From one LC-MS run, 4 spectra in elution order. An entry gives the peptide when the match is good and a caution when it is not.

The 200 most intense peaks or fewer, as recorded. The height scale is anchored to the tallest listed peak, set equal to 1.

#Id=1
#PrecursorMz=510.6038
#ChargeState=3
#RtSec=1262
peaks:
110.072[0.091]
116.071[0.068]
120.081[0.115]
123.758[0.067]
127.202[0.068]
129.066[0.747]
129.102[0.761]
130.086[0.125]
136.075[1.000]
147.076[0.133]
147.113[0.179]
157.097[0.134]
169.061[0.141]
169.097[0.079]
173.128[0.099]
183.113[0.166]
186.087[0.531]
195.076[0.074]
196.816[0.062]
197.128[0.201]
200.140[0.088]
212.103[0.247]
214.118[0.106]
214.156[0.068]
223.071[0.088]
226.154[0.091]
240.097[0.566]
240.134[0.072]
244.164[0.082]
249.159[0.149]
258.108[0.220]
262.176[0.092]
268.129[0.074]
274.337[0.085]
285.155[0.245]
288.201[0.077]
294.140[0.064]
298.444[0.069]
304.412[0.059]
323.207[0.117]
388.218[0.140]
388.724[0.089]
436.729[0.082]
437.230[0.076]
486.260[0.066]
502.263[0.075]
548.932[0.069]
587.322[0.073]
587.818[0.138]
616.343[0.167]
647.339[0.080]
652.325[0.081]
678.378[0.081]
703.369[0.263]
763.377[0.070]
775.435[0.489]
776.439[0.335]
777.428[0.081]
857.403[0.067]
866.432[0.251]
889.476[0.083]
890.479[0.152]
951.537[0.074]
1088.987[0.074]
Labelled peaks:
- y1 +K, 147.11
- y5, 678.38
- y6 +P, 775.44
- y6++, 388.22
- y7 +N, 889.48
- y10++ +GQV, 587.32
- b2 +EQ, 258.11
- y1-H2O, 129.10
- y1-NH3, 130.09
- y7-NH3++, 436.73
- y8-NH3++, 486.26
- b2-H2O, 240.10
- internal-QVG, 285.16
- internal-PPK, 323.21
- immonium Y, 136.08
- y6++ 13C, 388.72
- y7-NH3++ 13C, 437.23
- y6 13C, 776.44
Plausible peptides:
  EQVGQVNPPKYE(+14.02)K	80%
  EQVGQVNPPK(+14.02)YEK	10%
Protein match: Myosin heavy chain, muscle-like isoform X2 (LOC103524328, A0A3Q0JLG5)

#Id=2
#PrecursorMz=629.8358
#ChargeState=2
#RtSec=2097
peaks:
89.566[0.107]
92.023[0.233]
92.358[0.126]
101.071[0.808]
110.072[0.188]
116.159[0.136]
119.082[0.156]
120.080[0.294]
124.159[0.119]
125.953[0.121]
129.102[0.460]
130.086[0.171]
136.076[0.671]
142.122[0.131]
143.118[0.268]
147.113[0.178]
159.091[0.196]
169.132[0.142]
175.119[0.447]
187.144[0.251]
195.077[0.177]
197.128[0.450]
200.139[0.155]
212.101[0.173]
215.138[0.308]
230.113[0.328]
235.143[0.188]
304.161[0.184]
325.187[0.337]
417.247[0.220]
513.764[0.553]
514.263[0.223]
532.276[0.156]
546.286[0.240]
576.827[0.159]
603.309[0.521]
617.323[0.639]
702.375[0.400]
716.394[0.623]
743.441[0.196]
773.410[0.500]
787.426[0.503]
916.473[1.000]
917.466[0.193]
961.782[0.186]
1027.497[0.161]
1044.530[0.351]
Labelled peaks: no assignments
Plausible peptides: unassigned

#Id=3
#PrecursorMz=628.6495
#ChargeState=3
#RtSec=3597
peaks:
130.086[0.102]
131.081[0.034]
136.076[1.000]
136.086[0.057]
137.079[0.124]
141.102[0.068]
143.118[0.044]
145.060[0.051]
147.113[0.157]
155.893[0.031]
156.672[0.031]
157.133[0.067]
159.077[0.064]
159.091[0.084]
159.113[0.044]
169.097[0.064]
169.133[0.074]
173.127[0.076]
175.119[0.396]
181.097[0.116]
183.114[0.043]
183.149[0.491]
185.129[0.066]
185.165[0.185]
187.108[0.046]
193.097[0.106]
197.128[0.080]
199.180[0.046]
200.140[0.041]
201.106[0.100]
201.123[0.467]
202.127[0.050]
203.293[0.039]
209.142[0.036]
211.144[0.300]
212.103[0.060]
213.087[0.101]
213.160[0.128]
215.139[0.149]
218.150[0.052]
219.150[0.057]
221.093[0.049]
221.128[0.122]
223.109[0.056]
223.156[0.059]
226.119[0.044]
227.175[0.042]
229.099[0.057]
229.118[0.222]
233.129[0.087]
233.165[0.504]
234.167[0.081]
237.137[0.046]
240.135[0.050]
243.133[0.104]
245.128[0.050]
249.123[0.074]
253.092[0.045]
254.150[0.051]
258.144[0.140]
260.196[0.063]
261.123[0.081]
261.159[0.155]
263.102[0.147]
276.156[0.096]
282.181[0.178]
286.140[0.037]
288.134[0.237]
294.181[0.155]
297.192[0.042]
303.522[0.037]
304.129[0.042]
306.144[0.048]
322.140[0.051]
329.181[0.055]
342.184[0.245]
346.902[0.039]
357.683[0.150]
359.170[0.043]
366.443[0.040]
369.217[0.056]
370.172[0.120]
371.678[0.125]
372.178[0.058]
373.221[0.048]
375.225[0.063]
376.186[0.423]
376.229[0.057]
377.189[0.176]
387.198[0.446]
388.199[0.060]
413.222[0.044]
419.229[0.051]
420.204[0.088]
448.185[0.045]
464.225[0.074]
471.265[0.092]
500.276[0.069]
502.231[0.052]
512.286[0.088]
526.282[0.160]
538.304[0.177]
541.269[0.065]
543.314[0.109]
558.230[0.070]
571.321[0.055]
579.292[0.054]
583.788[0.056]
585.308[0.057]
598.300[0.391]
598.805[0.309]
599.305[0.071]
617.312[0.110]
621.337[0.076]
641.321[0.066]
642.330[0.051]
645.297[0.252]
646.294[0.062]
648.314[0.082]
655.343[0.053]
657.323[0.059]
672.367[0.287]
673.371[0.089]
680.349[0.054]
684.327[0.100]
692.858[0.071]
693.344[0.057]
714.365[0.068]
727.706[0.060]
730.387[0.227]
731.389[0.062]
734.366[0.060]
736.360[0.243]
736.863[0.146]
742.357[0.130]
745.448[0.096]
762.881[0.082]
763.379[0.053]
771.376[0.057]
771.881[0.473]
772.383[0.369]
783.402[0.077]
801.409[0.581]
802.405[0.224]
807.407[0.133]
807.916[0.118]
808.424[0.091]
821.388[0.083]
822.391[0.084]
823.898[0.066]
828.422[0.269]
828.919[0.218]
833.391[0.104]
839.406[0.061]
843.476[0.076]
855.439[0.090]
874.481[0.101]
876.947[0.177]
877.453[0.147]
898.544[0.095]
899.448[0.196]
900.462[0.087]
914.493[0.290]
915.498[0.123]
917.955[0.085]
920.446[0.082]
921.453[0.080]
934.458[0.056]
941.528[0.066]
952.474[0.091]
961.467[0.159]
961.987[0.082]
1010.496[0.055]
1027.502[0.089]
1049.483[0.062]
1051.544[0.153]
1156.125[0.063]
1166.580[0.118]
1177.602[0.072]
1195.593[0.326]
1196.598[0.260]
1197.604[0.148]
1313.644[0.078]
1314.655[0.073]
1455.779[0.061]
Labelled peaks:
- y1 +K, 147.11
- y2 +F, 294.18
- y3++ +F, 221.13
- y4 +P, 538.30
- y15+++, 599.31
- b2 +SL, 201.12
- b6, 645.30
- b7 +P, 742.36
- b7++, 371.68
- b8 +L, 855.44
- b10++ +EP, 541.27
- y1-NH3, 130.09
- y5-H2O, 621.34
- y8-H2O, 1010.50
- y14-NH3++, 833.39
- b2-H2O, 183.11
- b5-H2O, 464.23
- a2, 173.13
- immonium Y, 136.08
- immonium Y 13C, 137.08
- b2 13C, 202.13
- b7++ 13C, 372.18
Plausible peptides:
  SLHSGYPLEPYTPFFK isolated at M+1	99%
Backbone bonds with an ion: 10 of 15; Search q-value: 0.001; Protein match: Uncharacterized protein LOC103517768 (LOC103517768, A0A1S4ELL7); Stretches of unproven order: H3-Y6, E9-P10, Y11-T12

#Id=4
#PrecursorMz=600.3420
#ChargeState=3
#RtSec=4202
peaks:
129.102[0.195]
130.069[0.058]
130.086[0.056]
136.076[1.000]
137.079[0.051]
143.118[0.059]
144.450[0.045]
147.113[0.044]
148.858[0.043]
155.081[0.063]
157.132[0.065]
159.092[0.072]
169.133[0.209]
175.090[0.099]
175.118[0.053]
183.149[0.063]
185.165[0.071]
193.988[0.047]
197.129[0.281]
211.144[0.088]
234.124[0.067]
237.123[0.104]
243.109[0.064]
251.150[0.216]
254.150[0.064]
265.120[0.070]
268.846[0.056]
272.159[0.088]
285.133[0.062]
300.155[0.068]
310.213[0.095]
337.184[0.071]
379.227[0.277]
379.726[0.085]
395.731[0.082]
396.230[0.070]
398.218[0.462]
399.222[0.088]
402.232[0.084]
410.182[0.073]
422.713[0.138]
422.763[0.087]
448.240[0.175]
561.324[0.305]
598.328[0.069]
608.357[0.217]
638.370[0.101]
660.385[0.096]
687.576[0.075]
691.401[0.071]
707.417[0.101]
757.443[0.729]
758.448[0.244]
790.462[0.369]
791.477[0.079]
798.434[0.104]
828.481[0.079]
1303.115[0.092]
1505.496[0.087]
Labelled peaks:
- y1 +K, 147.11
- y4 +SAE(+14.02), 448.24
- y5 +I, 561.32
- y6 +V, 660.39
- y7 +P, 757.44
- y7++, 379.23
- y8 +A, 828.48
- b2 +IH, 251.15
- b3 +F, 398.22
- b5 +PL, 608.36
- b6 +V, 707.42
- y1-H2O, 129.10
- y1-NH3, 130.09
- y2-H2O, 272.16
- b7-H2O, 790.46
- b7-H2O++, 395.73
- internal-PV-CO, 169.13
- internal-PL-CO, 183.15
- internal-PV, 197.13
- internal-PL, 211.14
- internal-TY-CO, 237.12
- internal-TY, 265.12
- internal-HF, 285.13
- internal-PLV, 310.21
- immonium Y, 136.08
- immonium Y 13C, 137.08
- y7++ 13C, 379.73
- b7-H2O++ 13C, 396.23
- b3 13C, 399.22
- y7 13C, 758.45
Plausible peptides:
  IHFPLVTYAPVISAE(+14.02)K	90%
Backbone bonds with an ion: 10 of 15; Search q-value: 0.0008; Stretches of unproven order: I1-H2, P4-L5, T7-Y8, S13-E15

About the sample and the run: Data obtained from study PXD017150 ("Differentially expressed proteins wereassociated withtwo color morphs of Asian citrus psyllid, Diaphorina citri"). Sampled organism(s): Diaphorina citri. Whole psyllids cryoground, TCA/acetone precipitation, urea/TEAB resuspension, DTT reduction, MMTS alkylation, trypsin digestion, MCX SPE cleanup; LC-MS/MS on a Q Exactive. Protein cleavage by trypsin. Acquisition instrument: Q Exactive.